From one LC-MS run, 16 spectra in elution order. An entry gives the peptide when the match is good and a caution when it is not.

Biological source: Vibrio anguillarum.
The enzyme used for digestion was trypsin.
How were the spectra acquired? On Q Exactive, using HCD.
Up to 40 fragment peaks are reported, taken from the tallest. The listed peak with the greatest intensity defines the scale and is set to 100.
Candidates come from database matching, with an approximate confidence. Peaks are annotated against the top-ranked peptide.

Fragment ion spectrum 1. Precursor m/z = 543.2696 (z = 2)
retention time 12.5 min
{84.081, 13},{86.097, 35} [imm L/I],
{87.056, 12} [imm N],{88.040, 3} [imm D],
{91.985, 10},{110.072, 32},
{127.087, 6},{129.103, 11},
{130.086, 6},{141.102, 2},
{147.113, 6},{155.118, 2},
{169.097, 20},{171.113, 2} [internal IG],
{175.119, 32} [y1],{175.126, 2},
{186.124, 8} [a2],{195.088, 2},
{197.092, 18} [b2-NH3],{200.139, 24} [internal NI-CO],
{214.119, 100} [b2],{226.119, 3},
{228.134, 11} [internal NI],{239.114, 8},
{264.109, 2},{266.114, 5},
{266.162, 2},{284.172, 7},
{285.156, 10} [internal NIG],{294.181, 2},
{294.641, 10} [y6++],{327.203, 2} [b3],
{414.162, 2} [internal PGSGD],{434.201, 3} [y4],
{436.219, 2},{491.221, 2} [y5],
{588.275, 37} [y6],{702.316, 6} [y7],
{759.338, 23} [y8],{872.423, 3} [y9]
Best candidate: VNIGNPGSGDR
Probability correct: 0.99
Other possibilities: none

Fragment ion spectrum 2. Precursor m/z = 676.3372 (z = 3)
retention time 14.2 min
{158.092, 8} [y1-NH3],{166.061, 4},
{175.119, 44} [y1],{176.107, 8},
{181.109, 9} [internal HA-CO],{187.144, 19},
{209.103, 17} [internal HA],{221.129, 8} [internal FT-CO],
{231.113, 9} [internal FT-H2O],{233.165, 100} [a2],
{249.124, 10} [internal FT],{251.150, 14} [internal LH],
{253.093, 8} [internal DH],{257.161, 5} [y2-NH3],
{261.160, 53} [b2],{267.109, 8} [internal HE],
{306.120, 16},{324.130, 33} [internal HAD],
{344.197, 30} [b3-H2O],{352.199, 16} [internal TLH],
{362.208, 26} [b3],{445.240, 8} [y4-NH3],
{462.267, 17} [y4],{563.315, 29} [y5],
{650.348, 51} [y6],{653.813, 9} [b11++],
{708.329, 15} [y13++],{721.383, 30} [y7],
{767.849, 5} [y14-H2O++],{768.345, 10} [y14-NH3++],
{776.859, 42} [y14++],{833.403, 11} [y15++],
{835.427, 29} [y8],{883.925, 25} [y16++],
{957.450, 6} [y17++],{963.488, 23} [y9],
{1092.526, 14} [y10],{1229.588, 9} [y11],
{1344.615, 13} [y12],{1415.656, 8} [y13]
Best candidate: IFTLHADHEQNASTSTVR
Probability correct: 0.99
Other possibilities: none

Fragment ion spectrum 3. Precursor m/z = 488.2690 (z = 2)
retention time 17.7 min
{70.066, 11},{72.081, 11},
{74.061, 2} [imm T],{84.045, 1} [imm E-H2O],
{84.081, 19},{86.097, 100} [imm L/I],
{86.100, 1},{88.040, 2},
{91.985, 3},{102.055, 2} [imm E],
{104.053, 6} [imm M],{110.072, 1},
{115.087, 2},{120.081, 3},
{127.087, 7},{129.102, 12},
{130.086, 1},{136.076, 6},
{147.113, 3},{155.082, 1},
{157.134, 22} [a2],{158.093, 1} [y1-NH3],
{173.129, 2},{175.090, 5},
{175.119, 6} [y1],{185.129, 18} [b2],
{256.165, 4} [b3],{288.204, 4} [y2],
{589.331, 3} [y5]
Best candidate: LAAMATELR
Probability correct: 0.99
Other possibilities: none

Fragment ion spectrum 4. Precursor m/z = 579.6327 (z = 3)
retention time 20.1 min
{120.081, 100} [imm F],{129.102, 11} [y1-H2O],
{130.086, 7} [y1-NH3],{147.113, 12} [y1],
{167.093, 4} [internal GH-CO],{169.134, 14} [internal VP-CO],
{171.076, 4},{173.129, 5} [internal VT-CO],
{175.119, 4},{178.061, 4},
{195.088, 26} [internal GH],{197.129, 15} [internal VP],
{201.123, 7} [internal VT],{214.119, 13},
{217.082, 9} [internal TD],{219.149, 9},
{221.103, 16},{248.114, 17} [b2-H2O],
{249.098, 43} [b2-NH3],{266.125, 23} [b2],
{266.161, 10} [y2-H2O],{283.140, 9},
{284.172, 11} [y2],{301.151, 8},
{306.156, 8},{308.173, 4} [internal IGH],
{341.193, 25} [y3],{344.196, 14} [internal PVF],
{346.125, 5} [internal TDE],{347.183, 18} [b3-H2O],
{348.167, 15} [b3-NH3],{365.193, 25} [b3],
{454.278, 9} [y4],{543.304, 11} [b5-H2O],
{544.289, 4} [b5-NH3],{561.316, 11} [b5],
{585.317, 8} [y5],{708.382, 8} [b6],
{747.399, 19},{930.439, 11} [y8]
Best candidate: QHVPVFVTDEMIGHK
Probability correct: 0.99
Other possibilities: none

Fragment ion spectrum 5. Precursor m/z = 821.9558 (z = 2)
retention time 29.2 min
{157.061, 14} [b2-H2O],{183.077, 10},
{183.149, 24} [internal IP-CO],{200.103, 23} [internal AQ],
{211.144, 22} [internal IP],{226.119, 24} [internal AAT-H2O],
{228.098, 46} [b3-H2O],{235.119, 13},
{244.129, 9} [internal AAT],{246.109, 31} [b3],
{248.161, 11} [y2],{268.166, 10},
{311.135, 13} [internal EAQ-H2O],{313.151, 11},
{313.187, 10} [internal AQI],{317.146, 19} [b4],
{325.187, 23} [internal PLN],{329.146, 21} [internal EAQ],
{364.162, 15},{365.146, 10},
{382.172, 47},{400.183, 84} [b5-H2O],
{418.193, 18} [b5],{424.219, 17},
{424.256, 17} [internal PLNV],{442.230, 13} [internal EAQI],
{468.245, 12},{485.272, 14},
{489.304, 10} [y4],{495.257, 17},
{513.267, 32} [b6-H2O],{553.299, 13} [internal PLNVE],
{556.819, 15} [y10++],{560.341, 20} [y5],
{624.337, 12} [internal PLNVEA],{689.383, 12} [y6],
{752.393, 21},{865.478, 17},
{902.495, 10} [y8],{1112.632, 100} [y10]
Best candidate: SSAATIPLNVEAQITK
Probability correct: 0.99
Other possibilities: none

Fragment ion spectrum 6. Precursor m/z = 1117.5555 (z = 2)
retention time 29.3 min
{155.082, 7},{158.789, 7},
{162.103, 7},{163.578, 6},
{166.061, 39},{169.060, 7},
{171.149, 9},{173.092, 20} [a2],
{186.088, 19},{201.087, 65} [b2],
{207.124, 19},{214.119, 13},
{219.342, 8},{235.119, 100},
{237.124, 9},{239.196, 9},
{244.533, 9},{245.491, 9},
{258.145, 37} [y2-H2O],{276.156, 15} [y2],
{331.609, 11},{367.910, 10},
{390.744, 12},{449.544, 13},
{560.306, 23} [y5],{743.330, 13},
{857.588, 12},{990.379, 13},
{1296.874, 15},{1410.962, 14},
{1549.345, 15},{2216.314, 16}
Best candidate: AEYTPHVDTGDYIIVVNAEK
Probability correct: 0.60
Other possibilities: none

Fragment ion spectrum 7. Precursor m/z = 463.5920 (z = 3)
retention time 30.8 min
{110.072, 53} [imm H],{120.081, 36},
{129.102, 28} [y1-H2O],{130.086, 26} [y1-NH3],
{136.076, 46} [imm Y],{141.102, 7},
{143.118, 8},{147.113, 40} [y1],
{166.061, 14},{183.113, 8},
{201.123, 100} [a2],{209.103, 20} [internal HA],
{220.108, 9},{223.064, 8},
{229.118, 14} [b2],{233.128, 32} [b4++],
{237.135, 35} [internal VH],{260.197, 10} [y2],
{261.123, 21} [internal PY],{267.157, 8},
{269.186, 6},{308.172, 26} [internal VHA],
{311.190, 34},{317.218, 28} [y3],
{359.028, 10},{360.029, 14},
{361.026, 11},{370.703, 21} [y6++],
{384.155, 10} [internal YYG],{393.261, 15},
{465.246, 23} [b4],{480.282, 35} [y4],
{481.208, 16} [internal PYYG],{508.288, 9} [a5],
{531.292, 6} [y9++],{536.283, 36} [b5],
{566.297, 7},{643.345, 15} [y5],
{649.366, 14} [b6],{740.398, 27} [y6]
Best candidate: DLVHAIPYYGIK
Probability correct: 0.99
Other possibilities: none

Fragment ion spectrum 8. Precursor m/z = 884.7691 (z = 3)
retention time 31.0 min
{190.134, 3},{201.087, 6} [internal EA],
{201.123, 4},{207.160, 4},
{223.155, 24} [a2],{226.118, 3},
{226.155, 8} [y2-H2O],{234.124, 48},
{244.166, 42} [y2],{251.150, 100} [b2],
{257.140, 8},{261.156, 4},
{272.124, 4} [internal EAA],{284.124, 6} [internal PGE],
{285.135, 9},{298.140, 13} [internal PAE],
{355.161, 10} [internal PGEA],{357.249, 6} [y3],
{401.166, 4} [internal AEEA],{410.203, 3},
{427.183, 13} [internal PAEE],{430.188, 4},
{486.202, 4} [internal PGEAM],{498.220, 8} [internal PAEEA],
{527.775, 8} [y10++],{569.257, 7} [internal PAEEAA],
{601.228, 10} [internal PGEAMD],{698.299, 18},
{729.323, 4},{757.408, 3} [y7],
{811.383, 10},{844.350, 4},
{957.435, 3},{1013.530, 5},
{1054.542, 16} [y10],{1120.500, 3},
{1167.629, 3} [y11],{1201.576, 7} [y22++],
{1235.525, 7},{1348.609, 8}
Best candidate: IHPGEAMDKDLYDLPAEEAAEIPK
Probability correct: 0.90
Other possibilities: none

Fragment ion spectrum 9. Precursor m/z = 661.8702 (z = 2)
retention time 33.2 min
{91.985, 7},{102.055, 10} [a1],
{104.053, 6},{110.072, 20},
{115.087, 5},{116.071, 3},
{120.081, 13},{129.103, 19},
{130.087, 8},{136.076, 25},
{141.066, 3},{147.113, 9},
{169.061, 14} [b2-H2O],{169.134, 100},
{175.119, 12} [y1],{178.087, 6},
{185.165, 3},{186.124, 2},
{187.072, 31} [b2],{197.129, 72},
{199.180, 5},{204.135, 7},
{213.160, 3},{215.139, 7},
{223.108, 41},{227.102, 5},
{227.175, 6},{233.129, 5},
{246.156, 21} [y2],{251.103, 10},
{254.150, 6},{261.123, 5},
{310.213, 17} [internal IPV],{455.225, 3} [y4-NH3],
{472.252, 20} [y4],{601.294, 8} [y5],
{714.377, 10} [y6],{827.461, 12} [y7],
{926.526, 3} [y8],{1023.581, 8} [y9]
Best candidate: EGIPVLLEPEAR
Probability correct: 0.99
Other possibilities: none

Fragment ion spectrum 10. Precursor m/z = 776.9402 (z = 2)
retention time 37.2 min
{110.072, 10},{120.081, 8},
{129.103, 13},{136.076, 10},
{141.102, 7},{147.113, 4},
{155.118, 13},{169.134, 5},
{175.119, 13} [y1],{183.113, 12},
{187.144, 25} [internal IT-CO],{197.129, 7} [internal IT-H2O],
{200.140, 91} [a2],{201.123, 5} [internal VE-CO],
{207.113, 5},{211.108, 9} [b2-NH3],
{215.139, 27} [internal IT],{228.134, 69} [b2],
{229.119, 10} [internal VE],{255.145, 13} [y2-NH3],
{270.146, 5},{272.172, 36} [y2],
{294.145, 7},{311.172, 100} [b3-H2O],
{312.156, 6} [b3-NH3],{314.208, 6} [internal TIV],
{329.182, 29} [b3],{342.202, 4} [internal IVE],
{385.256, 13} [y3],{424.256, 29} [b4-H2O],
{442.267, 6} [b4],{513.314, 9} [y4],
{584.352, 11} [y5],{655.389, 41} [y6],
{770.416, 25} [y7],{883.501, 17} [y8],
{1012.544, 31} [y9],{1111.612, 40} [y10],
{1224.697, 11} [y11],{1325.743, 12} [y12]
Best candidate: NITIVELDAAQLPR
Probability correct: 0.99
Other possibilities: none

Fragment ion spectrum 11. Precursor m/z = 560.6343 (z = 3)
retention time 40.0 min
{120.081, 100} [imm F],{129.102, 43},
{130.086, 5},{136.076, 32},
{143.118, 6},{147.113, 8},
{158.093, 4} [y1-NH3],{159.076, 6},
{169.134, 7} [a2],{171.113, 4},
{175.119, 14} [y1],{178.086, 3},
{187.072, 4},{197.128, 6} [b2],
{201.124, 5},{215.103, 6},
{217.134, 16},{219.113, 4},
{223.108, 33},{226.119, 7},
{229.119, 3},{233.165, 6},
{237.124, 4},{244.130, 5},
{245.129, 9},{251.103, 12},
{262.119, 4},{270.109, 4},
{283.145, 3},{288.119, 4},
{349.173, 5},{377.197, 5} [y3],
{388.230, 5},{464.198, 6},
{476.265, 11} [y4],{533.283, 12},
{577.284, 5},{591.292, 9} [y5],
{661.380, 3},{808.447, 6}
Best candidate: VPFLDKEFIDVAMR
Probability correct: 0.90
Other possibilities: none

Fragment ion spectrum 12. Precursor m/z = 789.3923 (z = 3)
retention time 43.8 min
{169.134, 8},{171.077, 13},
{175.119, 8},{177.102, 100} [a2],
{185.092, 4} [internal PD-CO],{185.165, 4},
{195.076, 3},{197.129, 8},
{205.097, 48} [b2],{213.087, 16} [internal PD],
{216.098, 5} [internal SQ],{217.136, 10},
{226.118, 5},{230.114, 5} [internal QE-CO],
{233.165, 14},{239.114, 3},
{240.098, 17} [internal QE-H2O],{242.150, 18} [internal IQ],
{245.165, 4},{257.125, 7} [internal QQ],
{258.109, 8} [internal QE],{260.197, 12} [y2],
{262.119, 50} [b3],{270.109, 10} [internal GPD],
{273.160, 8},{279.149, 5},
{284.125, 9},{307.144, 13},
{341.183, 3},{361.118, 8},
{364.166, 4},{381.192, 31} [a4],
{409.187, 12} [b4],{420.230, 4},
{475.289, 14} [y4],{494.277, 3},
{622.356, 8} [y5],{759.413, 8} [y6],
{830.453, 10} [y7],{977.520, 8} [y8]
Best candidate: GFGFIQQENGPDVFAHFSQIK
Probability correct: 0.90
Other possibilities: none

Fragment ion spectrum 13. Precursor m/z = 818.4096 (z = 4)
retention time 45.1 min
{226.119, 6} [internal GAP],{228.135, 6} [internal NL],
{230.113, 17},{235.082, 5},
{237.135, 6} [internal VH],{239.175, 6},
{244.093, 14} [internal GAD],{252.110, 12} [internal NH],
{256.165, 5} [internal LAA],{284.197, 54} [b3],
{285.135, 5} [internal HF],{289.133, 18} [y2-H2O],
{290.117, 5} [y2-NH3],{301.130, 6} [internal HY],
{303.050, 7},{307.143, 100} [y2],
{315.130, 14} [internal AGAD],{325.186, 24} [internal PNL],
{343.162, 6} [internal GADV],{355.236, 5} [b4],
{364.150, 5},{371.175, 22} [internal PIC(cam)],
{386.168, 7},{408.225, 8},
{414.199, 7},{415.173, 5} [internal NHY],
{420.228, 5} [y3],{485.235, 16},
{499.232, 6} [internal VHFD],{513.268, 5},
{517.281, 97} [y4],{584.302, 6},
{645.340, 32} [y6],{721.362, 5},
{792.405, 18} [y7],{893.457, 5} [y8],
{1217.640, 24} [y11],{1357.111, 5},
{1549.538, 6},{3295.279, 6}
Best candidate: VLAAGADVVHFDVMDNHYVPNLTFGAPIC(cam)K
Probability correct: 0.90
Other possibilities: none

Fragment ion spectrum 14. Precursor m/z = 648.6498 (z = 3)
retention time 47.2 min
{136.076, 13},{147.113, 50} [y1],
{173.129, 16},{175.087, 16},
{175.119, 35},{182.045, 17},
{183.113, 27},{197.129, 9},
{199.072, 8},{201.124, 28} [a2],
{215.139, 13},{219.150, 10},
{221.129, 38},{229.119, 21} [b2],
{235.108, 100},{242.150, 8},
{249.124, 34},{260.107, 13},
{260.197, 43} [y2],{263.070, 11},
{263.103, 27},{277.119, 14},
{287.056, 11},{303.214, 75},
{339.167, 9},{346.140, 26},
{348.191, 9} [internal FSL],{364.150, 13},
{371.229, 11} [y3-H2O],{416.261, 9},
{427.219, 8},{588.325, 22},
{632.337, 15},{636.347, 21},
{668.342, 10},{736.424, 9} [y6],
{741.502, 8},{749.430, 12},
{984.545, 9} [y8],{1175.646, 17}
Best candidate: LDM(ox)NDFAHTFSLFEIK
Probability correct: 0.90
Other possibilities: none

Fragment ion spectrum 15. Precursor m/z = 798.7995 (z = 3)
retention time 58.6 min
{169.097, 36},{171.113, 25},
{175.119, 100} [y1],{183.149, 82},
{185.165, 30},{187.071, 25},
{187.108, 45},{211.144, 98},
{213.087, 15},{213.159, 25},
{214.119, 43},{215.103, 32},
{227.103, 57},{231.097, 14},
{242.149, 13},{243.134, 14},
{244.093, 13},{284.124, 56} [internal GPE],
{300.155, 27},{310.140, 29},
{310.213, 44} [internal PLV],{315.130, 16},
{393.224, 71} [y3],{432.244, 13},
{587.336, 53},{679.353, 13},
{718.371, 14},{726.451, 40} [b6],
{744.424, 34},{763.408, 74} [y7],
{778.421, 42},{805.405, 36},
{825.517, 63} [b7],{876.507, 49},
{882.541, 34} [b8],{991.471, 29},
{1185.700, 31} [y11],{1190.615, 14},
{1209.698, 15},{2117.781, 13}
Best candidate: RIELTIVGPETPLVLGVVDAFR
Probability correct: 0.90
Other possibilities: none

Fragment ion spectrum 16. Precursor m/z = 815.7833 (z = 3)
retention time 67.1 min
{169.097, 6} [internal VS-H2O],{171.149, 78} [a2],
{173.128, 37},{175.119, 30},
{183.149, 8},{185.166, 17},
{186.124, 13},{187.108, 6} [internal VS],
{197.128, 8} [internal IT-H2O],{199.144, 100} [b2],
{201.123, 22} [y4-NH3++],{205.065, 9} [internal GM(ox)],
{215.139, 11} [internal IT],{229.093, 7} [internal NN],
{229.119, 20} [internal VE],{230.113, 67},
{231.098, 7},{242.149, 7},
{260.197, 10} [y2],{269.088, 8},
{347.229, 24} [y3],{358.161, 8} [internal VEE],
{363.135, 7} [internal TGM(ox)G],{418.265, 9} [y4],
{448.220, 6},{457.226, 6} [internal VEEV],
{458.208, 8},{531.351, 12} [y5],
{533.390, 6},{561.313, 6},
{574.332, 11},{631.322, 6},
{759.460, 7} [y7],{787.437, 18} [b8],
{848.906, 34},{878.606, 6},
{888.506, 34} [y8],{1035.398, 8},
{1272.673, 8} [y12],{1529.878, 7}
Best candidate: VVITGM(ox)GIVSSIGNNVEEVLASLK
Probability correct: 0.90
Other possibilities: none